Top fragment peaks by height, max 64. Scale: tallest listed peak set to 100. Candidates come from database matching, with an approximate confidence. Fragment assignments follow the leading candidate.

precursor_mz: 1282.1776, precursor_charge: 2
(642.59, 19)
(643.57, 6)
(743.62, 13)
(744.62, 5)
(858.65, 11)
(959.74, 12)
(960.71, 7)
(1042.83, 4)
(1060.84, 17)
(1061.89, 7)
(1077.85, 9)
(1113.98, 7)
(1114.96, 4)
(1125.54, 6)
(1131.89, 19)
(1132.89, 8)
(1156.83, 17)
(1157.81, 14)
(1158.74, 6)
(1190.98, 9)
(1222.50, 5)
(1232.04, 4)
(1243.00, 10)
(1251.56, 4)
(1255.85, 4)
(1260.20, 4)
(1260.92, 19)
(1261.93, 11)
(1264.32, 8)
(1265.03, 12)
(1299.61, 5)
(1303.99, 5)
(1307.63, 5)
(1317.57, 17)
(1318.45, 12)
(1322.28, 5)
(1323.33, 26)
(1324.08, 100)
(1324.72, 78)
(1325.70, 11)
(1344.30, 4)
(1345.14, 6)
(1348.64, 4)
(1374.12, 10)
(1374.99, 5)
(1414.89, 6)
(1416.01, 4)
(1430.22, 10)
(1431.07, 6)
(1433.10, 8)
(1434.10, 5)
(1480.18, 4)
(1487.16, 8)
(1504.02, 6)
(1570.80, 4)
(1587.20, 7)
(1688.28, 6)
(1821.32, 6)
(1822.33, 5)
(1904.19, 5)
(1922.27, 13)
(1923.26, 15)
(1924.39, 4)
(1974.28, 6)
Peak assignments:
y6	642.59
y7 +T	743.62
y8 +D	858.65
y9 +T	959.74
y10 +T	1060.84
y11 +A	1131.89
y12 +E	1260.92
y13 +L	1374.12
y14 +L	1487.16
b10	1077.85
b11 +L	1190.98
b12 +L	1303.99
b13 +E	1433.10
b14 +A	1504.02
b17 +TTD	1821.32
b18 +T	1922.27
y10-H2O	1042.83
y11-H2O	1113.98
b15-H2O	1587.20
b16-H2O	1688.28
b18-H2O	1904.19
y6 isotope	643.57
y7 isotope	744.62
y10 isotope	1061.89
y11-H2O isotope	1114.96
y11 isotope	1132.89
y12 isotope	1261.93
y13 isotope	1374.99
b13 isotope	1434.10
b17 isotope	1822.33
b18 isotope	1923.26
Candidate peptides:
1. IAASTIEYEVLLEATTDTPGTVLR [fairly confident]
Modifications: none | Calculated monoisotopic mass: 2562.3429 Da | Error: -0.9 ppm | Intensity explained: 40% | Bonds covered: 9 of 23 | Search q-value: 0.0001 | Order not shown by the fragments: I1-V10, P19-R24

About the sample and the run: Sample source (organism): Selaginella moellendorffii. Conditions of this sample: run type: fraction series; material: green tissue; extract: native protein extract, size exclusion chromatography; fraction: SEC fraction 20. Digest: trypsin. Mass spectrometer used: Orbitrap Fusion Lumos. Low-resolution MS/MS; allow 0.5 m/z on fragment masses.